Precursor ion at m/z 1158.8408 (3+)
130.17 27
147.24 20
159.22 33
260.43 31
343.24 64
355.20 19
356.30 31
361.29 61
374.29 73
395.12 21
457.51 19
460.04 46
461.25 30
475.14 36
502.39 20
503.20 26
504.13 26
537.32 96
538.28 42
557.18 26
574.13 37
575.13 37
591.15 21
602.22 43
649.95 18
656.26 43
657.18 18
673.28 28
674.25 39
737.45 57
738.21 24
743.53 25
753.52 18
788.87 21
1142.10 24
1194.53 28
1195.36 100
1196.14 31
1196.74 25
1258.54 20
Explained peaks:
147.24,y1 +K
260.43,y2 +L
374.29,y3 +N
537.32,y4 +Y
737.45,y6 +SI
1258.54,y10
743.53,y13 2+ +GGL
1195.36,y22 2+
361.29,b3 +SSW
460.04,b4 +V
591.15,b5 +M
130.17,y1-NH3
356.30,y3-H2O
343.24,b3-H2O
674.25,b6-H2O
159.22,imm. W
538.28,y4 isotope
Proposed sequence: SSWVMTC(+57.02)AYAPSGNFVAC(+57.02)GGLDN(+0.98)MC(+57.02)SIYNLK (0.45); SSWVMTC(+57.02)AYAPSGNFVAC(+57.02)GGLDNMC(+57.02)SIYNLK selected as M+1 (0.30); SSWVMTC(+57.02)AYAPSGN(+0.98)FVAC(+57.02)GGLDNMC(+57.02)SIYNLK (0.05); something unlisted (0.20)
Measured neutral mass: 3473.501 Da

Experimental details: organism=Mus musculus. Conditions of this sample: material: retina; genotype: RhoP23H/WT heterozygous; health: retinitis pigmentosa model (autosomal dominant). Proteins were digested with trypsin. MS2 spectra: HCD, acquired on Orbitrap Fusion Lumos. Fragments were measured at unit resolution, so match them within 0.5 m/z.